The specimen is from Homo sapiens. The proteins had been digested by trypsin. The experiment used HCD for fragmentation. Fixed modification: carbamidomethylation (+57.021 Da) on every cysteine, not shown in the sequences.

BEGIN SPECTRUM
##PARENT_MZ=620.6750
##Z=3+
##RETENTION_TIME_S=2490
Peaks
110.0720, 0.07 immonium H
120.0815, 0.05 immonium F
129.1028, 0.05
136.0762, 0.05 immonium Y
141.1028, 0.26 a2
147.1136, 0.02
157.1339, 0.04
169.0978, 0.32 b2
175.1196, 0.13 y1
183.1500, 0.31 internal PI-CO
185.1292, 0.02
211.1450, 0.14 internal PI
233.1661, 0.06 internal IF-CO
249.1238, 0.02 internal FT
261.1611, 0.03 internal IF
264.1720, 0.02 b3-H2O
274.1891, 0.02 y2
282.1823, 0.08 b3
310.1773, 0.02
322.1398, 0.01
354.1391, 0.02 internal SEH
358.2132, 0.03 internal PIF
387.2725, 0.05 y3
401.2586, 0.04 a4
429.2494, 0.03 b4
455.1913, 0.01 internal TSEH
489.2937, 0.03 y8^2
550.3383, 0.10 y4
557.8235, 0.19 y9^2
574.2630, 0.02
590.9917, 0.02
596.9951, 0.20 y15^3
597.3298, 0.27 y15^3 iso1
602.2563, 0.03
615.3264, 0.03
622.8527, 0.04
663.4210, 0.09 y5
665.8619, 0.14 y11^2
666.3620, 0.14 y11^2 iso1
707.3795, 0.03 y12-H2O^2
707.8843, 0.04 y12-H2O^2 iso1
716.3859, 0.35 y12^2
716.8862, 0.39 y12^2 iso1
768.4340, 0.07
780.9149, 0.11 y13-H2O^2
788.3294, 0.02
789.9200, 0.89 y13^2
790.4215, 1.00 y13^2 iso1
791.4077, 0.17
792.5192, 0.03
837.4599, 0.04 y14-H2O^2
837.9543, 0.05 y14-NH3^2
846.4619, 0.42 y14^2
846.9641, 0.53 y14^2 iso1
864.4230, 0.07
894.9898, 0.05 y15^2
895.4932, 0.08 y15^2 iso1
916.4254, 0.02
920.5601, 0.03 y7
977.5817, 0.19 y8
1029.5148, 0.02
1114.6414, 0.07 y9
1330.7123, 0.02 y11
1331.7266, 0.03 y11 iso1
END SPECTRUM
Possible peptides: {"APIFTSEHGEKLYLVR": "very high"}
Modifications: none
Elemental formula: C86H134N22O24
Precursor mass error: +4.9 ppm
Intensity explained: 91%
Protein: Cytoplasmic protein NCK2 (NCK2, O43639)
Protein positions: 362-377
Protein's organism: Homo sapiens